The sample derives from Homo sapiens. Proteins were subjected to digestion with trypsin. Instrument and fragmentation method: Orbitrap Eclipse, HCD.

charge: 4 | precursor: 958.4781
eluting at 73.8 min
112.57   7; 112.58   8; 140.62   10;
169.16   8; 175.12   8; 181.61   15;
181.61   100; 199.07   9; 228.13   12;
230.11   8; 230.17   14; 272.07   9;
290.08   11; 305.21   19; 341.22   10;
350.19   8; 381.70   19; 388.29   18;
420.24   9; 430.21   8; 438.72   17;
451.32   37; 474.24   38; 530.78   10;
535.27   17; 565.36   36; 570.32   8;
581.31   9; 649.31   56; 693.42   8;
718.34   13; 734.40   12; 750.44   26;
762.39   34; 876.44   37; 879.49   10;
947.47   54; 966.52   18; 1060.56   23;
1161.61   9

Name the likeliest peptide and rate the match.
* [TMTpro]-DDNINALTNC[Carbamidomethyl]ITQLNLLEC[Carbamidomethyl]ESESEGQNK[TMTpro], fairly high, 90%

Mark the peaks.
228.13,internal NI
230.11,internal TQ
272.07,internal EC[Carbamidomethyl]-H2O
290.08,internal EC[Carbamidomethyl]
305.21,cleaved tag
341.22,internal LNL
420.24,b1
451.32,y1
535.27,b2
565.36,y2
649.31,b3
693.42,y3
734.40,a4
750.44,y4
762.39,b4
876.44,b5
879.49,y5
947.47,b6
966.52,y6
1060.56,b7
1161.61,b8

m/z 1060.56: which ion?
The peak at m/z 1060.56 is b7: the first 7 residues (DDNINAL), charge 1+.